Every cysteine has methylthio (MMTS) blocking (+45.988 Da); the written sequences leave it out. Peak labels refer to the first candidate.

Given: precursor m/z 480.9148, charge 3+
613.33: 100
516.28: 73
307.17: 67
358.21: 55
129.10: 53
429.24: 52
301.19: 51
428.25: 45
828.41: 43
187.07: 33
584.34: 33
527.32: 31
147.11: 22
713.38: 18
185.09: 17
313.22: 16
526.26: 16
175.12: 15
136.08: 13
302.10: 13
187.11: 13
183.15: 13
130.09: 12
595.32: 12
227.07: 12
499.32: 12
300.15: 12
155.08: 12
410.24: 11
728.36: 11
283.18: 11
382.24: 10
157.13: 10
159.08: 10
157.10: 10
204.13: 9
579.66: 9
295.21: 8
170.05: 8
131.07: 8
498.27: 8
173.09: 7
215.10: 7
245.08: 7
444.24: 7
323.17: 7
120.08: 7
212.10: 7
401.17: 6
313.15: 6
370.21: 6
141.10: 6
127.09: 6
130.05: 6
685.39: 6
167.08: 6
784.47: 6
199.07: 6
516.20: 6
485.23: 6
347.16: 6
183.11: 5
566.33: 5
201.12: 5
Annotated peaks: {"y1 +K": 147.11, "y2 +G": 204.13, "y3 +P": 301.19, "y4 +G": 358.21, "y5 +A": 429.24, "y6 +S": 516.28, "y7 +P": 613.33, "y7++": 307.17, "y8 +D": 728.36, "b3 +KAL": 313.22, "b4 +D": 428.25, "b5 +V": 527.32, "b6 +G": 584.34, "b7 +E": 713.38, "b8 +D": 828.41, "y1-H2O": 129.10, "y1-NH3": 130.09, "y2-NH3": 187.11, "y3-H2O": 283.18, "y6-H2O": 498.27, "y7-H2O": 595.32, "b2-NH3": 183.11, "b3-H2O": 295.21, "b4-H2O": 410.24, "b6-H2O": 566.33, "a5": 499.32, "internal GP-CO": 127.09, "internal GP": 155.08, "internal VG": 157.10, "internal SA": 159.08, "internal PS-H2O": 167.08, "internal PS": 185.09, "internal GE": 187.07, "internal GPG": 212.10, "internal DV": 215.10, "internal ED-H2O": 227.07, "internal ED": 245.08, "internal ALD": 300.15, "internal GED": 302.10, "internal PSAG": 313.15, "internal DVGE": 401.17}
Suggested sequence: KALDVGEDPSAGPGK
Confidence: 99%
Calculated monoisotopic mass: 1439.7256 Da | Precursor mass error: -2.1 ppm | Intensity explained: 83% | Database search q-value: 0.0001 | Source protein: Uncharacterized protein (AXG93_3084s1050, A0A176VMB7) | Residues: 208-222 | Organism: Marchantia polymorpha | Observed mass: 1439.723 Da | Order taken from the database: K1-L3

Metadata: The sample was sourced from Marchantia polymorpha. Digested with trypsin. Recorded with HCD fragmentation (instrument: Orbitrap Exploris 480).